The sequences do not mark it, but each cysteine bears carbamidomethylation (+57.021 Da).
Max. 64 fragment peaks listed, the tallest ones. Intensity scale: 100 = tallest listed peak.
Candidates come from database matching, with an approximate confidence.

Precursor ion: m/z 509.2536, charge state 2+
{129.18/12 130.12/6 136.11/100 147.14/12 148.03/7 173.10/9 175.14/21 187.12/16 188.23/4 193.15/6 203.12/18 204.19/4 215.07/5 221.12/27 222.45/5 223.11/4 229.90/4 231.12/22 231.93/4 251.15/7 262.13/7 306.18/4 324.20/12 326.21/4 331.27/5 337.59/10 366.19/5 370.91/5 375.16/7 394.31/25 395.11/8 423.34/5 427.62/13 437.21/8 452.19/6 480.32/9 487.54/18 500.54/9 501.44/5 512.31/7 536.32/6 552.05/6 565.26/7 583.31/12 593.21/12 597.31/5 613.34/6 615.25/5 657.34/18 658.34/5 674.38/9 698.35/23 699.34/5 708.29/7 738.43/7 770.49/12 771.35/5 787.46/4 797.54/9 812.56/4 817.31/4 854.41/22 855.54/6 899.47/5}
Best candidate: YGVDAHIDK
ID confidence: 99%
Modifications: none
Chemical formula: C45H68N12O15
Theoretical neutral mass: 1016.4927 Da
Mass error: -0.1 ppm
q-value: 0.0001
Protein: Pyridine nucleotide-disulfide oxidoreductase dimerization region (gorA, I7G0D4)
Order not fixed by the main ion series: none
Explained peaks:
{129.18/12(y(1)-H2O) 130.12/6(?) 136.11/100(?) 147.14/12(y(1)) 148.03/7(?) 173.10/9(?) 175.14/21(?) 187.12/16(?) 188.23/4(?) 193.15/6(a(2)) 203.12/18(b(2)-H2O) 204.19/4(?) 215.07/5(?) 221.12/27(b(2)) 222.45/5(?) 223.11/4(?) 229.90/4(?) 231.12/22(?) 231.93/4(?) 251.15/7(?) 262.13/7(y(2)) 306.18/4(?) 324.20/12(?) 326.21/4(?) 331.27/5(?) 337.59/10(?) 366.19/5(?) 370.91/5(?) 375.16/7(y(3)) 394.31/25(?) 395.11/8(?) 423.34/5(?) 427.62/13(?) 437.21/8(?) 452.19/6(?) 480.32/9(?) 487.54/18(?) 500.54/9(prec-H2O++) 501.44/5(?) 512.31/7(y(4)) 536.32/6(?) 552.05/6(?) 565.26/7(y(5)-H2O) 583.31/12(y(5)) 593.21/12(?) 597.31/5(?) 613.34/6(?) 615.25/5(?) 657.34/18(?) 658.34/5(?) 674.38/9(?) 698.35/23(y(6)) 699.34/5(y(6) 13C) 708.29/7(?) 738.43/7(b(7)-H2O) 770.49/12(?) 771.35/5(?) 787.46/4(?) 797.54/9(y(7)) 812.56/4(?) 817.31/4(?) 854.41/22(y(8)) 855.54/6(y(8) 13C) 899.47/5(?)}

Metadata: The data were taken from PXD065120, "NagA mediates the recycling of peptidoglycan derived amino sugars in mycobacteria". Sample source (organism): Mycolicibacterium smegmatis. Recorded for this sample: material: whole cells; medium: Middlebrook 7H9; time: mid-exponential phase (OD600 0.8); genotype: nagA deletion mutant. Proteolysis: trypsin. The mass spectrometer was Orbitrap Fusion. The fragment scans are low resolution (about ±0.5 m/z).